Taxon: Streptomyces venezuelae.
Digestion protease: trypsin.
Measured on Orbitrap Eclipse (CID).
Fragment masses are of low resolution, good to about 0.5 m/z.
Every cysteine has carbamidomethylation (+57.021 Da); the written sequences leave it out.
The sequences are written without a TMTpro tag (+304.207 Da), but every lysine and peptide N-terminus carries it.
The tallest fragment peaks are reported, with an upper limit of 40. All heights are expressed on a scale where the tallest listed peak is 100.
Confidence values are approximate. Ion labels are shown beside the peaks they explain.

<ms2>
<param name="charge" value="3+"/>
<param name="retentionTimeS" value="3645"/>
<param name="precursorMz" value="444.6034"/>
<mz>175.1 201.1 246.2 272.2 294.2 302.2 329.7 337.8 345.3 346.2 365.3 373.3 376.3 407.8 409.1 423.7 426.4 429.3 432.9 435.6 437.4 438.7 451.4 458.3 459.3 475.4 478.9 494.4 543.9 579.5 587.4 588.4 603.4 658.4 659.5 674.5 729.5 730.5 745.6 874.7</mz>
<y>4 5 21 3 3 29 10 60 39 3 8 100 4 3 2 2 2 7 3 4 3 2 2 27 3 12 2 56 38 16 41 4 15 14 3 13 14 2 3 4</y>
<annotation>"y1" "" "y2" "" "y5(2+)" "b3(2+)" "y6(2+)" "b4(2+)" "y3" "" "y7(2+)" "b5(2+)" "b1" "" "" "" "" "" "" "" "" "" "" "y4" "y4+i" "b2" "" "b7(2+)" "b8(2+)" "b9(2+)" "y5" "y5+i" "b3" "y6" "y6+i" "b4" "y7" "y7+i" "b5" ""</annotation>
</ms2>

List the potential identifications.
AVQAAELVAR, confident, 99%

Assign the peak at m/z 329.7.
mz=329.7; ion=y6(2+); description=the last 6 residues (AELVAR), charge 2+